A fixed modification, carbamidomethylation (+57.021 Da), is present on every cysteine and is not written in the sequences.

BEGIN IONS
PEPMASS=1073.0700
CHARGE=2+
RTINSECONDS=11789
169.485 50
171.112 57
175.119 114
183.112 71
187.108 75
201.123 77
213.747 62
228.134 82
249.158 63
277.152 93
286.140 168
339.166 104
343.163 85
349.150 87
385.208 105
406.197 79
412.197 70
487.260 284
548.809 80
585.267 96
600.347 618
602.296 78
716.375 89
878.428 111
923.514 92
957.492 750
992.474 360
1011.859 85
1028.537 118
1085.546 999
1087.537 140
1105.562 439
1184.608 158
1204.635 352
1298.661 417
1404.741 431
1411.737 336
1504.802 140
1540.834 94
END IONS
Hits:
1. GIDVQQVSLVINYDLPTNR at M+1 0.85
2. other 0.15
Modifications: none | Cleavages seen: 11 of 18 | Residues whose order the peaks leave open: G1-I2, Q5-V7, S8-L9, Y13-D14, P16-N18
Explained peaks: 171.112 = b2, 175.119 = y1, 183.112 = SL-H2O internal, 187.108 = VS internal, 201.123 = SL internal, 228.134 = VQ internal, 286.140 = b3, 343.163 = DVQ internal, 385.208 = b4, 487.260 = y4, 600.347 = y5, 878.428 = y7, 992.474 = y8, 1087.537 = y9-H2O, 1105.562 = y9, 1204.635 = y10, 1404.741 = y12, 1411.737 = b13-H2O

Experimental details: The sample under study is from Homo sapiens. Conditions of this sample: material: colon mucosa biopsy (sigmoid); clinical group: ulcerative colitis (non-inflamed tissue); method: nanoLC C18, Q Exactive Plus, positive DDA, label-free. Proteins were proteolysed with trypsin. Ions fragmented via HCD.